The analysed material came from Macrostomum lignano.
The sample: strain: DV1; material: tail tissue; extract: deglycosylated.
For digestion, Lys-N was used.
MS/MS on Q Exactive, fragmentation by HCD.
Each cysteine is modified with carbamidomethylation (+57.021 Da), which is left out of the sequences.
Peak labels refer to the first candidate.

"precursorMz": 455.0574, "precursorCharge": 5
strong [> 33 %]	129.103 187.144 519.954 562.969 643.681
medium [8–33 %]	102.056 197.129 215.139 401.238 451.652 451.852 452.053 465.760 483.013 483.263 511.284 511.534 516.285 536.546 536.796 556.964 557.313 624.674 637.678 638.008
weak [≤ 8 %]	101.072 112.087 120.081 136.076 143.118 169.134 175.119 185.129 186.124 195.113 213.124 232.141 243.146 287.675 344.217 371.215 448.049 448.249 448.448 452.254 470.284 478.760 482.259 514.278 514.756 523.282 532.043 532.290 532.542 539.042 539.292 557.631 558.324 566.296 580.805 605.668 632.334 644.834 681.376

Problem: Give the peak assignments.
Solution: {"101.07": "Q immonium", "102.06": "E immonium", "112.09": "R-NH3 immonium", "175.12": "y1", "186.12": "internal GK", "187.14": "internal TL-CO", "197.13": "internal TL-H2O", "213.12": "b2-NH3", "215.14": "internal TL", "232.14": "y2", "243.15": "internal GGK", "287.68": "y5++", "344.22": "y6++", "371.22": "y3-NH3", "401.24": "y7++", "451.65": "prec-NH3^5", "451.85": "prec-NH3^5 iso1", "452.05": "prec-NH3^5 iso2", "452.25": "prec-NH3^5 iso3", "465.76": "y8++", "470.28": "y4-NH3", "482.26": "y12+++", "516.29": "y9++", "519.95": "y13+++", "557.31": "y5-NH3", "562.97": "y14+++", "580.81": "y10++", "605.67": "y15+++", "624.67": "y16+++", "643.68": "y17+++", "644.83": "y11++", "681.38": "y18+++"}

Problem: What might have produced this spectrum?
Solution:
1. KTLGGKEIRQETENISVRGR: very high, 99%

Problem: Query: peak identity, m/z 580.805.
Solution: Peak at m/z 580.805, assigned y10++: the last 10 residues (ETENISVRGR), charge 2+.

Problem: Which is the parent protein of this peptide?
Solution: Uncharacterized protein (BOX15_Mlig033824g1, A0A267DV21), residues 178 to 197; it is shared, with other genes numbering 4.

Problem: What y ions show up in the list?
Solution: y1, y2, y5, y6, y7, y8, y9, y10, y11, y12, y13, y14, y15, y16, y17 and y18.